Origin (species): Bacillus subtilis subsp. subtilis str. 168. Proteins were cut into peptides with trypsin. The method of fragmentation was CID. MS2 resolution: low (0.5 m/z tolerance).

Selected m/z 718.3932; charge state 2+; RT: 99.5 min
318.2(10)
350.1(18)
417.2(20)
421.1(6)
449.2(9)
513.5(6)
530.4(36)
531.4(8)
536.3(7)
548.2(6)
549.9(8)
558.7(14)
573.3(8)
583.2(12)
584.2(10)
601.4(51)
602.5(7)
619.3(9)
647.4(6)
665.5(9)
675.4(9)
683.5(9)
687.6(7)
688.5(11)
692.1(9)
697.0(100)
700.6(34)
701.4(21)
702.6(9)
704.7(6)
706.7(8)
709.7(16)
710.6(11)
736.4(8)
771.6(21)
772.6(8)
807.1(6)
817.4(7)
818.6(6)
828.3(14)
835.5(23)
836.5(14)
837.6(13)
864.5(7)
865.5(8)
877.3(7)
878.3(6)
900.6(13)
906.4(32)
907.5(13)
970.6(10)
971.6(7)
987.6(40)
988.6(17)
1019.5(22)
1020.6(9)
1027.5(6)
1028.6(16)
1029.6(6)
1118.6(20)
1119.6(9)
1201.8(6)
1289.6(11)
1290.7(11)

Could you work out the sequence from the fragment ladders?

A neutral mass of 1434.772 Da follows from the precursor at m/z 718.3932 with charge 2+.

Take water plus a proton (19.018) as the start and read the y series from the C-terminus:
y2 318.2: +299.2 = a gap, perhaps L/I + W
y3 417.2: +99.0 = V
y4 530.4: +113.2 = L/I
y5 601.4: +71.0 = A
y6 700.6: +99.2 = V
y7 771.6: +71.0 = A
y8 900.6: +129.0 = E
y9 987.6: +87.0 = S
y11 1201.8: +214.2 = a gap, perhaps D + V, or L/I + T
Beyond the last y ion, up to the whole peptide (MH+): 234.0 = a gap, perhaps A + Y, or F + S, or H + P, or M(+15.99) + S

b series (read from the N-terminus; start 1.007, a proton):
b? 350.1: +349.1 = a gap, perhaps W + Y
b? 449.2: +99.1 = V
b? 536.3: +87.1 = S
b? 665.5: +129.2 = E
b? 736.4: +70.9 = A
b? 835.5: +99.1 = V
b? 906.4: +70.9 = A
b? 1019.5: +113.1 = L/I
b? 1118.6: +99.1 = V
b? 1289.6: +171.0 = a gap, perhaps G + N
From the last b ion to the whole peptide (MH+ - H2O): 128.2 = K/Q

The complement of y 1201.8 lies 115.1 from b 350.1: D

What the steps support is (234.0 Da)DVSEAVALV(171.0 Da)(K/Q); they leave the rest open. I and L are not distinguished.

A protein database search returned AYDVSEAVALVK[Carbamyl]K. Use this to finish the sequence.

234.0 Da is AY, whose residues add up to 234.100.
171.0 Da is K[Carbamyl], whose residues add up to 171.101.
The whole peptide comes to 1434.772 Da, against 1434.772 measured.

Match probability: 90%
Matched peaks: y2 at 318.2, y3 at 417.2, y4 at 530.4, y5 at 601.4, y6 at 700.6, y7 at 771.6, y8 at 900.6, y9 at 987.6, y11 at 1201.8, b3 at 350.1, b4 at 449.2, b5 at 536.3, b6 at 665.5, b7 at 736.4, b8 at 835.5, b9 at 906.4, b10 at 1019.5, b11 at 1118.6, b12 at 1289.6, y4-NH3 at 513.5, y9-NH3 at 970.6, b6-H2O at 647.4, b8-H2O at 817.4, precursor-H2O^2 at 709.7, y4 iso1 at 531.4, y5 iso1 at 602.5, y7 iso1 at 772.6, b8 iso1 at 836.5, b9 iso1 at 907.5, y9-NH3 iso1 at 971.6, y9 iso1 at 988.6, b10 iso1 at 1020.6, b11 iso1 at 1119.6